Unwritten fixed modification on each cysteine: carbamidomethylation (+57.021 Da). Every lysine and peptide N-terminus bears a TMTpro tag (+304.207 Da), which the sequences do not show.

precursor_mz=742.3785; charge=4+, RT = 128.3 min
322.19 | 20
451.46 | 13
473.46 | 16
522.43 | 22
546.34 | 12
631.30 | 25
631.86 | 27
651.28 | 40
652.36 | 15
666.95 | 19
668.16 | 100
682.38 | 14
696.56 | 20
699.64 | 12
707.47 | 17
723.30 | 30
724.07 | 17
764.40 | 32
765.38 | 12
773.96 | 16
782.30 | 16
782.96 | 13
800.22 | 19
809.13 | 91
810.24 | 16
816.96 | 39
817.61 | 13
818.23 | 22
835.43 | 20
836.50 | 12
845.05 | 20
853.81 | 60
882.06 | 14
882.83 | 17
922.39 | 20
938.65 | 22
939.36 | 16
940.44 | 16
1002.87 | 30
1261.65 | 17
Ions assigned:
  322.19 y2+ +FR
  651.28 y5+ +EEA
  764.40 y6+ +L
  835.43 y7+ +A
  922.39 y8+ +S
  1261.65 y11+ +PEL
  631.30 y11++
  666.95 y12++ +A
  816.96 y16++
  938.65 y18++ +NE
  1002.87 y20++ +GA
  546.34 b8++
  782.30 b13++
  818.23 b14++ +A
  853.81 b15++ +A
  809.13 b14-H2O++
  652.36 y5+ iso1
  765.38 y6+ iso1
  836.50 y7+ iso1
Candidate sequences:
* LSLESEGANEGATAAPELSALEEAFR: very likely
Mods: only the fixed ones | Molecular formula: C121[13C]7H205N31[15N]2O47 | Calculated monoisotopic mass: 2965.4841 Da | Explained intensity: 54% | Bonds covered: 11 of 25 | Source protein: Tubulin polymerization-promoting protein (Tppp, Q7TQD2) | Position in protein: 30-55 | Protein's organism: Mus musculus | Observed mass: 2965.485 Da | Stretches of unproven order: L1-E6, G7-A8, N9-E10, G11-T13, P16-L18, E22-A24, F25-R26

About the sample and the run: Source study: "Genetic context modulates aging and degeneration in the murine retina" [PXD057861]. Source organism: Mus musculus. Sample conditions: material: retina; mixed conditions: nine mouse strains at 4, 12 and 18 months, both sexes, plus pooled carrier channel. Protein digestion was performed with trypsin. Precursors were fragmented using CID; instrument: Orbitrap Eclipse. Fragment m/z values are accurate only to about 0.5.